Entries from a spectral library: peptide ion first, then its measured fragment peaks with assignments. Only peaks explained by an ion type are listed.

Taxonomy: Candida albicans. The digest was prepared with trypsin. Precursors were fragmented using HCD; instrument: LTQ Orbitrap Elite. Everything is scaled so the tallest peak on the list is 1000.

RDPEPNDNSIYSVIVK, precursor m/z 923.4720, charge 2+
129.10(1000) y1-H2O+
130.09(399) y1-NH3+
136.08(623) Imm-Y
147.11(850) y1+
246.18(299) y2+
272.14(351) b2+
327.13(115) internal PND
359.27(227) y3+
498.24(204) b4+
504.22(168) b9-H2O++
513.23(239) b9++
560.76(129) b10-H2O++
569.76(125) b10++
651.29(154) b11++
685.81(186) b12-H2O++
686.31(221) b12-NH3++
824.36(195) b7+
1025.44(109) b9+
1026.44(133) b9+ M+1
1110.53(120) a10+
1138.51(262) b10+
1370.59(227) b12-H2O+
1487.68(146) b13+
1488.68(182) b13+ M+1
1574.79(109) y14+
1600.74(117) b14+
1601.75(182) b14+ M+1
Probability correct: 99%

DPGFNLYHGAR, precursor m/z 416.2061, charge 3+
110.07(407) Imm-H
112.09(37) Imm-R-NH3
120.08(1000) Imm-F
136.08(668) Imm-Y
158.09(84) y1-NH3+
175.12(364) y1+
185.09(299) a2+
195.08(33) b2-H2O+
213.09(92) b2+
220.62(173) y4++
270.11(39) b3+
302.16(68) y5++
303.18(304) y3+
319.14(108) internal GFN
358.70(36) y6++
377.86(49) y10+++
407.21(36) y7-NH3++
440.24(393) y4+
517.76(50) y9++
603.30(266) y5+
716.39(138) y6+
830.43(107) y7+
Probability correct: 99%

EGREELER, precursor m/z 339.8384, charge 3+
102.06(463) a1+
112.09(141) Imm-R-NH3
143.58(32) y2-H2O++
157.11(34) y1-H2O+
158.09(100) y1-NH3+
163.09(20) b3-H2O++
169.06(60) b2-H2O+
175.12(737) y1+
209.13(24) y3++
214.13(31) internal GR
215.14(45) internal EL-CO
225.12(20) internal EL-H2O
243.14(32) internal EL
286.15(400) y2-H2O+
287.13(99) y2-NH3+
304.16(1000) y2+
325.16(560) b3-H2O+
343.17(45) b3+
400.22(21) y3-NH3+
417.25(307) y3+
435.72(27) y7-H2O++
444.22(22) a4+
444.73(222) y7++
454.21(421) b4-H2O+
472.22(29) b4+
528.28(122) y4-H2O+
546.29(42) y4+
583.25(307) b5-H2O+
657.32(27) y5-H2O+
675.33(34) y5+
Probability correct: 99%

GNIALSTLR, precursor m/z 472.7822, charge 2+
112.09(45) Imm-R-NH3
144.08(37) a2+
155.05(207) b2-NH3+
158.09(113) y1-NH3+
172.07(857) b2+
175.12(536) y1+
257.16(125) a3+
268.13(101) b3-NH3+
271.18(95) y2-NH3+
285.16(243) b3+
288.20(47) y2+
339.17(62) b4-NH3+
356.19(80) b4+
389.25(103) y3+
459.26(43) y4-NH3+
476.29(433) y4+
589.37(753) y5+
660.41(1000) y6+
773.49(164) y7+
Probability correct: 99%